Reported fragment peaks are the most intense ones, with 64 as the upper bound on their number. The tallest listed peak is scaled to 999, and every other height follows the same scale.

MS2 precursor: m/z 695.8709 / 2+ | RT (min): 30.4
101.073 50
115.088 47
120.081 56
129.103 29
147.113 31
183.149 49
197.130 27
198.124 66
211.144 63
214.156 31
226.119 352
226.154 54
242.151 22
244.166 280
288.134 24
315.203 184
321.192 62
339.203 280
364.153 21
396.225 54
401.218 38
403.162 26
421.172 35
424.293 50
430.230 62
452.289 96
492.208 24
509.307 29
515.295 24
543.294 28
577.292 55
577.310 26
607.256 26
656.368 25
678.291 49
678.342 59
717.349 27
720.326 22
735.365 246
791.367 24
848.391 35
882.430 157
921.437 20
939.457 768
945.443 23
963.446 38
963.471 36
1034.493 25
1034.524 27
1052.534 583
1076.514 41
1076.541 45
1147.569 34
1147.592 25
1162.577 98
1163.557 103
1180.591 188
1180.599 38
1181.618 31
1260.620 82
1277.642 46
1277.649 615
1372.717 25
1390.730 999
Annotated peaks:
147.113	y_1
244.166	y_2
315.203	y_3
430.230	y_4
577.292	y_5
678.342	y_6
735.365	y_7
882.430	y_8
939.457	y_9
1052.534	y_10
1180.599	y_11
1277.649	y_12
211.144	b_2
339.203	b_3
452.289	b_4
509.307	b_5
656.368	b_6
1076.541	b_10
1147.569	b_11
129.103	y_1-H2O
226.154	y_2-H2O
717.349	y_7-H2O
921.437	y_9-H2O
1034.524	y_10-H2O
1162.577	y_11-H2O
1163.557	y_11-NH3
1260.620	y_12-NH3
321.192	b_3-H2O
183.149	a_2
424.293	a_4
1390.730	p
198.124	internal PQ-CO
214.156	internal QL-CO
226.119	internal PQ
242.151	internal QL
364.153	internal TFD
396.225	internal PQLG
421.172	internal GTFD
543.294	internal PQLGF
120.081	imm. F
Candidate sequences:
1. IPQLGFGTFDAPK | 99%
Modifications: none | Error: -1.4 ppm | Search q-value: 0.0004

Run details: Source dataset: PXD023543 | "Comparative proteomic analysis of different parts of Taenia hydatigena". The sample material stems from Taenia hydatigena. The enzyme used for digestion was trypsin. Measurements were performed with TripleTOF 5600 as the instrument.